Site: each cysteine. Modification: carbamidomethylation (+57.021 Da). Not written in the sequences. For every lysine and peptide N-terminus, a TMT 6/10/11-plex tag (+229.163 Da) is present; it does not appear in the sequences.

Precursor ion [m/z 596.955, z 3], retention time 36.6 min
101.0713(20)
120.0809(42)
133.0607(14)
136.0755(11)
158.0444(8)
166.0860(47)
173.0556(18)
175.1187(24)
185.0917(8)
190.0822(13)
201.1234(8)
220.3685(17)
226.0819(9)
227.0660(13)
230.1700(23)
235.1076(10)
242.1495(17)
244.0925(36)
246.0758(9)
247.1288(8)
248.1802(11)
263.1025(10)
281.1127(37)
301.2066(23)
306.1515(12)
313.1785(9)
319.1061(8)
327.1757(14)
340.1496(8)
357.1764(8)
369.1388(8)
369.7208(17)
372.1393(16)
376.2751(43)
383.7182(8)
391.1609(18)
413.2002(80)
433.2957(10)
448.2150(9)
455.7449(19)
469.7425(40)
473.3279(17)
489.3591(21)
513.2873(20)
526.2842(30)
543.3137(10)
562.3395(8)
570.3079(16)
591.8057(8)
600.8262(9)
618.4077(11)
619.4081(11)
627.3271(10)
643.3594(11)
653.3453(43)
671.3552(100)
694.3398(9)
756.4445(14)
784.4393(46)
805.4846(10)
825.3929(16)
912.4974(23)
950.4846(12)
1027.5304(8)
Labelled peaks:
133.0607 y1 +N
190.0822 y2 +G
306.1515 b3++ +EHD
825.3929 b5 +VD
413.2002 b5++
469.7425 b6++ +I
526.2842 b7++ +L
591.8057 b8++ +M
173.0556 y2-NH3
319.1061 y3-H2O
230.1700 whole tag
Plausible peptides:
#1 EHDVDILMVGGGM(ox)GN | 0.90
#2 EHDVDILM(ox)VGGGMGN | 0.05
The peaks do not settle the modification site.
Modifications: oxidation on M13
Calculated mass: 1787.8385 Da
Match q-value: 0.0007
Cleavage: one end was not made by the enzyme
Order not fixed by the main ion series: E1-D3, V4-D5, V9-M13

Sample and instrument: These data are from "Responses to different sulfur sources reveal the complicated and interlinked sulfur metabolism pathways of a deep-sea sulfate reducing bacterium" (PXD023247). The sample is from Oceanidesulfovibrio marinus. Recorded for this sample: run type: fraction series; strain: CS1; material: cells. The peptides come from proteins digested with trypsin. Fragmentation was carried out by HCD, with Q Exactive Plus as the instrument.